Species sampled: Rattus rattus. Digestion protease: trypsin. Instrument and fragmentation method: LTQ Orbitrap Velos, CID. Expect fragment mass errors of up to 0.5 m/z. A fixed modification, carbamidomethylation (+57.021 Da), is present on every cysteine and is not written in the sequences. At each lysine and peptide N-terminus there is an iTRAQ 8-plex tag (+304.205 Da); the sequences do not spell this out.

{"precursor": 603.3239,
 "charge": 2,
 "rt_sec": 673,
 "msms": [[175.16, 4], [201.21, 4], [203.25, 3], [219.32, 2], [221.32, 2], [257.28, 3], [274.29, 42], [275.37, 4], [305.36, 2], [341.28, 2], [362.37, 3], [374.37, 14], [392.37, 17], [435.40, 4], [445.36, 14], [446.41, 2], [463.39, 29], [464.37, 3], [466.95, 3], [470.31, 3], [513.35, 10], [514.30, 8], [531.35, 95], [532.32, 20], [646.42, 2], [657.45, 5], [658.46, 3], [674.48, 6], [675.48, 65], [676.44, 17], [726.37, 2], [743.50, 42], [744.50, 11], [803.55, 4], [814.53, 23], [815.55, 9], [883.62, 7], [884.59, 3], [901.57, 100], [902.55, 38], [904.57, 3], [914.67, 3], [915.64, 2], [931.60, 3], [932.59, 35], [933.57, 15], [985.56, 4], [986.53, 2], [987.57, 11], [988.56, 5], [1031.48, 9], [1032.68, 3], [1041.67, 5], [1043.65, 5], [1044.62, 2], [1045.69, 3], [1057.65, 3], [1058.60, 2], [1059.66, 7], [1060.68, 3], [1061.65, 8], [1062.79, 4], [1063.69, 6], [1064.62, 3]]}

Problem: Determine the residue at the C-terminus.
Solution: It is arginine (R).

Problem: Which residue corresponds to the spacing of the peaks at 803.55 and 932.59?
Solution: The interval measures 129.04 and matches glutamate (E), residue mass 129.04.

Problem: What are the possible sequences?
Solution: SAPDQEVR
Chance of being right: 0.99

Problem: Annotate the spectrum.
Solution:
mz,ion
175.16,y1
274.29,y2
531.35,y4
646.42,y5
743.50,y6
814.53,y7
392.37,b1
463.39,b2
675.48,b4
803.55,b5
932.59,b6
513.35,y4-H2O
726.37,y6-NH3
445.36,b2-H2O
657.45,b4-H2O
435.40,a2
904.57,a6
464.37,b2 iso1
532.32,y4 iso1
676.44,b4 iso1
744.50,y6 iso1
815.55,y7 iso1
933.57,b6 iso1

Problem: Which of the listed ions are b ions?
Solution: b1, b2, b4, b5 and b6.

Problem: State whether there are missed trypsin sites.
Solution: No site was missed.

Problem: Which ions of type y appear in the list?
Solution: y1, y2, y4, y5, y6 and y7.